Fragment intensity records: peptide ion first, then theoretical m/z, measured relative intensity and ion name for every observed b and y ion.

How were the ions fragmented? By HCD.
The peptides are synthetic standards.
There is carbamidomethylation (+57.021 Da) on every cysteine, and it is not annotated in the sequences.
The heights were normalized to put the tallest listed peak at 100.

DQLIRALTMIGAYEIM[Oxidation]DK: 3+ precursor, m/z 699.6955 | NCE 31
147.113 (11%) y1
244.093 (31%) b2
262.140 (9%) y2
349.203 (4%) b6²⁺
357.177 (10%) b3
405.745 (3%) b7²⁺
407.686 (9%) y6²⁺
409.175 (27%) y3
456.269 (17%) b8²⁺
470.261 (4%) b4
521.789 (7%) b9²⁺
522.259 (29%) y4
528.258 (5%) y9²⁺
578.331 (3%) b10²⁺
606.842 (5%) b11²⁺
626.362 (7%) b5
642.361 (1%) b12²⁺
651.302 (33%) y5
697.399 (9%) b6
810.483 (19%) b7
814.365 (47%) y6
870.955 (6%) y15²⁺
911.531 (46%) b8
927.497 (13%) y16²⁺
942.424 (100%) y8
1042.571 (88%) b9
1055.508 (14%) y9
1155.655 (12%) b10
1186.548 (4%) y10
1212.677 (6%) b11
1283.714 (8%) b12
1287.596 (1%) y11

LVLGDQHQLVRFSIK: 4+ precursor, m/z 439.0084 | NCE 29
147.113 (15%) y1
213.160 (26%) b2
260.197 (2%) y2
325.703 (3%) y5²⁺
326.244 (1%) b3
347.229 (1%) y3
419.247 (2%) y10³⁺
431.779 (3%) y7²⁺
457.589 (7%) y11³⁺
476.597 (36%) y12³⁺
494.297 (1%) y4
495.808 (7%) y8²⁺
514.291 (100%) y13³⁺
536.307 (1%) b14³⁺
547.314 (3%) y14³⁺
552.314 (2%) b10²⁺
564.338 (22%) y9²⁺
628.367 (17%) y10²⁺
650.398 (4%) y5
685.881 (15%) y11²⁺
714.391 (96%) y12²⁺
749.467 (3%) y6
770.933 (14%) y13²⁺
862.551 (5%) y7
990.609 (4%) y8

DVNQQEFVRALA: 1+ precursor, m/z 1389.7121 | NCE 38
215.103 (48%) b2
329.146 (50%) b3
430.277 (27%) y4
457.204 (64%) b4
585.263 (47%) b5
676.414 (49%) y6
714.305 (39%) b6
805.457 (24%) y7
1116.543 (45%) b9
1274.685 (100%) y11